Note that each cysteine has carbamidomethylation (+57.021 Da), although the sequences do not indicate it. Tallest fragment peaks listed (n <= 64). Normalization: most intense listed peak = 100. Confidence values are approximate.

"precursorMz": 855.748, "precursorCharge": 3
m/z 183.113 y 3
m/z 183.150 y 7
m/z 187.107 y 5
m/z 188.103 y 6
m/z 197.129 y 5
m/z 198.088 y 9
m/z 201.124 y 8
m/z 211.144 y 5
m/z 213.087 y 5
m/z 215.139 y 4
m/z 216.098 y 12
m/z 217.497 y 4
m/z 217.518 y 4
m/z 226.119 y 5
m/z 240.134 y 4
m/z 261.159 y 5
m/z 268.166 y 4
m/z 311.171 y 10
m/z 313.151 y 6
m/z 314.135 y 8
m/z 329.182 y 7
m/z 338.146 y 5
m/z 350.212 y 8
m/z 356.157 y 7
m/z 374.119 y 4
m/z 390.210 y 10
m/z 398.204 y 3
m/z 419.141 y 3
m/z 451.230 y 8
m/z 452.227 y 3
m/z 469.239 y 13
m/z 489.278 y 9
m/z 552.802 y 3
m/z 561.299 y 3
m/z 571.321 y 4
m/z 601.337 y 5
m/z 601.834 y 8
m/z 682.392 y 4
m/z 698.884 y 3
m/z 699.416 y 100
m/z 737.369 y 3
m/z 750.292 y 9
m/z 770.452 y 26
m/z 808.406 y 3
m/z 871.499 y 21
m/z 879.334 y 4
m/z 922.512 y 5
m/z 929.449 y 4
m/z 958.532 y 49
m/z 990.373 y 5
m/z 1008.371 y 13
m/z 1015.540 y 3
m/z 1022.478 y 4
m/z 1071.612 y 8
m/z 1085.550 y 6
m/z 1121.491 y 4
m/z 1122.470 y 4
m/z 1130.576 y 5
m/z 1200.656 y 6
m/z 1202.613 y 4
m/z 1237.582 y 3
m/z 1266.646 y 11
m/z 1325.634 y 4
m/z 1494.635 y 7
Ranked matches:
- NTISAPDTFSSDEEISTAPLVTNR | 0.90
PTMs: none
Cleavages seen: 10 of 23
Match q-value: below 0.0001
Taxon: Danio rerio
Precursor neutral mass: 2564.222 Da
Stretches of unproven order: N1-T2, S4-E13, P19-L20, T22-R24
What each peak is:
y3 390.210
y4 489.278
y6 699.416
y6 2+ 350.212
y7 770.452
y8 871.499
y9 958.532
y10 1071.612
y11 1200.656
b2 216.098
b3 329.182
b14 1494.635
y6-NH3 682.392
b2-H2O 198.088
b3-H2O 311.171
b4-H2O 398.204
b5-H2O 469.239
a2 188.103
internal-IS-H2O 183.113
internal-PL-CO 183.150
internal-TI-H2O 197.129
internal-IS 201.124
internal-PL 211.144
internal-PD 213.087
internal-TI 215.139
internal-PDT 314.135
internal-DEE 374.119
internal-SSDE 419.141

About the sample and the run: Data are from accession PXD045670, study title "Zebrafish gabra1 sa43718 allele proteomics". Biological source: Danio rerio. The protein sample was treated with trypsin for digestion. Instrument of acquisition: Q Exactive.